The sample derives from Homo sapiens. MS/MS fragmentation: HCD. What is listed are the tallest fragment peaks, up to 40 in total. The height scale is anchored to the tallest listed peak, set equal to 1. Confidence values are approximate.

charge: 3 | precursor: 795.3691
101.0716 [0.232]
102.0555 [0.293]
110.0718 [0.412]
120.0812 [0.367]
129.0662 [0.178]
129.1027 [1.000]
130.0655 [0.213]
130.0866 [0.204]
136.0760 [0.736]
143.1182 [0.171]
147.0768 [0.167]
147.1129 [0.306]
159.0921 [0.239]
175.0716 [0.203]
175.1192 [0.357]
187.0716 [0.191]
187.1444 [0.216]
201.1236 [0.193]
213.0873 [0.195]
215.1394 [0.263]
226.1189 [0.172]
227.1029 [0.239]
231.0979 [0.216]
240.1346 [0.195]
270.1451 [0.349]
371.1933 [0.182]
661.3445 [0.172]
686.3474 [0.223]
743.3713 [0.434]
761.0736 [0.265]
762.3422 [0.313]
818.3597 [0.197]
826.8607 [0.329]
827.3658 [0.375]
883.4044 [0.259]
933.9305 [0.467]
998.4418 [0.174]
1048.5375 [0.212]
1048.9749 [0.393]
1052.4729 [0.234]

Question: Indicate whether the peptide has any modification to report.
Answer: None to report.

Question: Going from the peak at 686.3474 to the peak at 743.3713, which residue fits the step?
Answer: For a gap of 57.0239, the match is glycine (G), with residue mass 57.0215.

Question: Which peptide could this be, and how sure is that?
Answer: SSLTETIEGVDAEDGHGPGEQQK
Estimated probability: 0.99

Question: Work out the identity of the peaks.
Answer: 101.0716 immonium Q; 102.0555 immonium E; 110.0718 immonium H; 129.1027 y1-H2O; 130.0866 y1-NH3; 147.0768 a2; 147.1129 y1; 175.0716 b2; 187.0716 internal EG; 187.1444 internal LT-CO; 201.1236 internal SL; 213.0873 internal TE-H2O; 215.1394 internal LT; 231.0979 internal TE; 270.1451 b3-H2O; 371.1933 b4-H2O; 686.3474 y6; 743.3713 y7; 762.3422 y15(2+); 826.8607 y16(2+); 827.3658 y16(2+)+i; 883.4044 y17(2+); 933.9305 y18(2+); 998.4418 y19(2+); 1048.9749 y20(2+); 1052.4729 y10